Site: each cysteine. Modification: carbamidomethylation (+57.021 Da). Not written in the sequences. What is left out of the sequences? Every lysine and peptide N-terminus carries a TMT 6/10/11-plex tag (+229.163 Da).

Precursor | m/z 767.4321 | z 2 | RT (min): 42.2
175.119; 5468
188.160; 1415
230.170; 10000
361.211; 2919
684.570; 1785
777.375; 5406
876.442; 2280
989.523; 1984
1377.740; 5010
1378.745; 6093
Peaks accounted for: y_1 +R (175.12); b_1 +M (361.21); b_5 (777.38); b_6 +V (876.44); b_7 +L (989.52); intact tag (230.17)
Putative peptide: MQSSNVLISGLR
Confidence in the match: good
Calculated monoisotopic mass: 1532.8548 Da; Precursor error: -3.3 ppm; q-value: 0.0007; Taxon: Danio rerio; Neutral mass: 1532.850 Da; Order taken from the database: Q2-N5, I8-L11

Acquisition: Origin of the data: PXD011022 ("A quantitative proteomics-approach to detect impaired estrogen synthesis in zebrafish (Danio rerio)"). The sample was taken from Danio rerio. Experimental condition: material: testis; time: 21 days exposure. The peptides result from digestion with trypsin. MS instrument: Q Exactive.